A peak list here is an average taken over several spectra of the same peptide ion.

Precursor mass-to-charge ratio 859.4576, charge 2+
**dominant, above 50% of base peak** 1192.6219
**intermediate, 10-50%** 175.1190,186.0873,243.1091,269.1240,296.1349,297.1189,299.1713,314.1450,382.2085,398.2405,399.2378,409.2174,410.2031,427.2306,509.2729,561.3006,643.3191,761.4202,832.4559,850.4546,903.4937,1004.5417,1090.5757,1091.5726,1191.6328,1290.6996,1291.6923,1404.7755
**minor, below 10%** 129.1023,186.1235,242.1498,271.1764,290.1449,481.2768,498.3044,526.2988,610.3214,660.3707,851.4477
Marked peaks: 175.1190 [y1]; 186.0873 [b2]; 242.1498 [int. GAL]; 243.1091 [b3]; 290.1449 [y2]; 296.1349 [b4-H2O]; 297.1189 [b4-NH3]; 299.1713 [int. GGAL]; 314.1450 [b4]; 399.2378 [a5]; 409.2174 [b5-H2O]; 410.2031 [b5-NH3]; 427.2306 [b5]; 498.3044 [a6]; 509.2729 [b6-NH3]; 526.2988 [b6]; 561.3006 [y5]; 610.3214 [b7-NH3]; 660.3707 [y6]; 761.4202 [y7]; 832.4559 [y8]; 850.4546 [precursor-H2O(2+)]; 903.4937 [y9]; 1004.5417 [y10]; 1091.5726 [y11]; 1192.6219 [y12]; 1291.6923 [y13]; 1404.7755 [y14]
Best candidate: QGGALVTSTAATVTGIN(deam)R - firm, 99%
PTMs: deamidation on N17; Formula: C71H124N22O27; Intensity explained: 77%; From protein: Antigen 43 (flu, P39180); Location: 310-327; Organism: Escherichia coli; Stretches of unproven order: Q1-G2, T14-I16

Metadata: The specimen is from Escherichia coli. Peptide fragmentation: HCD.